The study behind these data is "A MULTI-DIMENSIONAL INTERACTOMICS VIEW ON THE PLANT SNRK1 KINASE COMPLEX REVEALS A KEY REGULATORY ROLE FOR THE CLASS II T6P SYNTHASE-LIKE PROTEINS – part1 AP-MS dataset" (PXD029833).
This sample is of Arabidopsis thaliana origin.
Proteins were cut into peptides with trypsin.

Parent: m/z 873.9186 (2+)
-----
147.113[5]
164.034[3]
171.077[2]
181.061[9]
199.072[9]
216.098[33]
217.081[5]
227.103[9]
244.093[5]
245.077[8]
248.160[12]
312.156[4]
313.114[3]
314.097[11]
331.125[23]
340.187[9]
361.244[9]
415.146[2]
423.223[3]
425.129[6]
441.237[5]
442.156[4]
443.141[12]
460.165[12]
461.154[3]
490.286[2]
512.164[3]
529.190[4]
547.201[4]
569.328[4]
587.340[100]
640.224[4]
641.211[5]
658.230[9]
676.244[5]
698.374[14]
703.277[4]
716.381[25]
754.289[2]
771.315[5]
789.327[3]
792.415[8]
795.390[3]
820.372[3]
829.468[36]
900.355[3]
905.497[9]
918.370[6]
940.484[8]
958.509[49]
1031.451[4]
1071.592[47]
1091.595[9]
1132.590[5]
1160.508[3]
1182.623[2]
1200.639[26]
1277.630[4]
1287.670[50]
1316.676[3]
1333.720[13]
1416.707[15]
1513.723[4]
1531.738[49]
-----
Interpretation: SQDESELELEPELTK
Chance of being right: 0.99
Runners-up: nothing close
PTMs: none | Formula: C73H119N17O32 | Calculated mass: 1745.8207 Da | Intensity explained: 85% | Bond coverage: 13 of 14 | Precursor neutral mass: 1745.823 Da
Fragment matches: 147.113 y1, 199.072 b2-NH3, 216.098 b2, 217.081 internal ES, 227.103 internal EP, 244.093 internal QD, 245.077 internal DE, 248.160 y2, 313.114 b3-H2O, 314.097 b3-NH3, 331.125 b3, 340.187 internal LEP, 361.244 y3, 441.237 internal PELT, 442.156 b4-H2O, 443.141 b4-NH3, 460.165 b4, 461.154 internal DESE, 490.286 y4, 529.190 b5-H2O, 547.201 b5, 569.328 y5-H2O, 587.340 y5, 658.230 b6-H2O, 676.244 b6, 698.374 y6-H2O, 716.381 y6, 771.315 b7-H2O, 789.327 b7, 829.468 y7, 900.355 b8-H2O, 918.370 b8, 958.509 y8, 1031.451 b9, 1071.592 y9, 1182.623 y10-H2O, 1200.639 y10, 1287.670 y11, 1416.707 y12, 1513.723 y13-H2O, 1531.738 y13